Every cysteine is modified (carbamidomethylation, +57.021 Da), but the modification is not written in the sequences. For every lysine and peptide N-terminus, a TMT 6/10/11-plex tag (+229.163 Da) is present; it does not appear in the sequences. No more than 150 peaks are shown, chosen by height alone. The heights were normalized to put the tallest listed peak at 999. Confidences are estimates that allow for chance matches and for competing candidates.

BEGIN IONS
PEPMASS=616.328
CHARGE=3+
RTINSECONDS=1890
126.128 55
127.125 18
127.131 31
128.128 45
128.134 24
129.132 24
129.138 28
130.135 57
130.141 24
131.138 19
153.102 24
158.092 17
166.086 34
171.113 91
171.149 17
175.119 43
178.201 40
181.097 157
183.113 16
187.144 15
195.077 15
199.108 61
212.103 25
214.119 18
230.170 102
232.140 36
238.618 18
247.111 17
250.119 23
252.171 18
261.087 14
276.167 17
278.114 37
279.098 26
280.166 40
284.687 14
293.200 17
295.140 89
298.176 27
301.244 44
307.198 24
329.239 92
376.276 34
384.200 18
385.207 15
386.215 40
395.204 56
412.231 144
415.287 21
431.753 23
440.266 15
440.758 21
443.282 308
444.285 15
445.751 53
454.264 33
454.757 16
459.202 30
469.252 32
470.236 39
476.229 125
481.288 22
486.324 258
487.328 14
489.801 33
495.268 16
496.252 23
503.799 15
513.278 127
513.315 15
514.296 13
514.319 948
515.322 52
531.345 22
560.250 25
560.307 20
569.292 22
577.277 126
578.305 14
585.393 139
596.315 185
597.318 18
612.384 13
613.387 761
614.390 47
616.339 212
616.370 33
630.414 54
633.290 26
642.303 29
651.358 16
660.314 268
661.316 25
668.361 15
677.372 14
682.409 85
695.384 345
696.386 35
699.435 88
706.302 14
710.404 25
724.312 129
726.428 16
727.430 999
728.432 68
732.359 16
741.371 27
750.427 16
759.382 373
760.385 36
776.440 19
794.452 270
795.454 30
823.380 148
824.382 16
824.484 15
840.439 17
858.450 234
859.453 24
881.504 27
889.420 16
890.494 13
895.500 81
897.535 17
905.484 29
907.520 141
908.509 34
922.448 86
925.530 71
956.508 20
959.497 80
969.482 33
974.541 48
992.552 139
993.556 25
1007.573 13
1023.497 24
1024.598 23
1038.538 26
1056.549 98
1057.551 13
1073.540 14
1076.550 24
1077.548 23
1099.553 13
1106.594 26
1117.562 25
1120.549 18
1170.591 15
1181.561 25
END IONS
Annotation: y1 +R (175.119), y2 +G (232.140), y4 +PM(ox) (476.229), y4^2 (238.618), y5 +T (577.277), y6 +M(ox) (724.312), y7 +V (823.380), y8 +V (922.448), y9 +T (1023.497), y10 +P (1120.549), b1 +V (329.239), b2 +N (443.282), b3 +A (514.319), b4 +V (613.387), b5 +N (727.430), b6 +P (824.484), b7 +T (925.530), b8 +V (1024.598), y1-NH3 (158.092), y4-CH4SO (412.231), y4-NH3 (459.202), y5-CH4SO (513.278), y5-NH3 (560.250), y6-CH4SO (660.314), y6-H2O (706.302), y7-CH4SO (759.382), y8-CH4SO (858.450), y9-CH4SO (959.497), y10-CH4SO (1056.549), y11-CH4SO (1170.591), b5-NH3 (710.404), b7-H2O (907.520), b7-NH3 (908.509), b8-NH3 (1007.573), a1 (301.244), a2 (415.287), a3 (486.324), a4 (585.393), a5 (699.435), a7 (897.535), int(AV) (171.113), int(PT-H2O) (181.097), int(PT) (199.108), int(NP) (212.103), int(VN) (214.119), int(VM(ox)) (247.111), int(PTV-H2O) (280.166), int(PTV) (298.176), whole tag (230.170), reporter ion (126.128), reporter ion (127.125), reporter ion (127.131), reporter ion (128.128), reporter ion (128.134), reporter ion (129.132), reporter ion (129.138), reporter ion (130.135), reporter ion (130.141), reporter ion (131.138), b2 13C (444.285), a3 13C (487.328), b3 13C (515.322), b4 13C (614.390), y6-CH4SO 13C (661.316), b5 13C (728.432), y7-CH4SO 13C (760.385), y7 13C (824.382), y8-CH4SO 13C (859.453), y10-CH4SO 13C (1057.551)
Suggested sequence: VNAVNPTVVM(ox)TPM(ox)GR
Assignment confidence: 99%
Modifications: oxidation on M10 and oxidation on M13; Monoisotopic mass: 1845.9644 Da; Bond coverage: 13 of 14; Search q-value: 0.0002; Protein match: L-xylulose reductase (Dcxr, Q91X52); Taxon: Mus musculus; Measured neutral mass: 1845.962 Da; Order not shown by the fragments: P12-M13

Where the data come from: organism=Mus musculus. Sample details: run type: fraction series; material: liver; genotype: Hlcs floxed; time: 24 h fasted; tmt mix: eGFP-injected control and iCre-injected Hlcs liver knockout; fraction: 2. Protease: trypsin. Tandem mass spectra were obtained on Orbitrap Fusion Lumos by means of HCD fragmentation.